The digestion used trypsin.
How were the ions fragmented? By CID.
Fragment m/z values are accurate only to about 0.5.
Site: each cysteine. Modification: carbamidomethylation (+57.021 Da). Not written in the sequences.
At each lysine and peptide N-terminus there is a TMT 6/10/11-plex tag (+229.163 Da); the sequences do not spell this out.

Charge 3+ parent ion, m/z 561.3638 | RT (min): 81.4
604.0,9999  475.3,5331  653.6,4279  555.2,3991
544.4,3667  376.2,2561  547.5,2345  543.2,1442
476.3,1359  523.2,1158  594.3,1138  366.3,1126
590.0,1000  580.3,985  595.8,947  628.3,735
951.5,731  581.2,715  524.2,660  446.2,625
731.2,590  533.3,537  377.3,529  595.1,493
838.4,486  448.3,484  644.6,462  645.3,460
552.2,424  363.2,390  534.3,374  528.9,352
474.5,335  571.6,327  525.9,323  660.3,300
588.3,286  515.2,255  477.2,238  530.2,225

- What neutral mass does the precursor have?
  1681.070 Da, i.e. (m/z − 1.00728) × 3.

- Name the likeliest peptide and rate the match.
  SVIVPLLHAFK [0.99]

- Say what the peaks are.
  m/z 363.2: b(5)²⁺
m/z 366.3: y(4)²⁺
m/z 376.2: y(1)
m/z 377.3: y(1) 13C
m/z 523.2: y(2)
m/z 555.2: precursor-H2O³⁺
m/z 580.3: b(9)²⁺
m/z 594.3: y(3)
m/z 628.3: b(4)
m/z 653.6: b(10)²⁺
m/z 731.2: y(4)
m/z 838.4: b(6)
m/z 951.5: b(7)

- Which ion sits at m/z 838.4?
  Ion: b(6). m/z: 838.4. Corresponds to the first 6 residues (SVIVPL), charge 1+.

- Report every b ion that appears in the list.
  b4, b5, b6, b7, b9 and b10.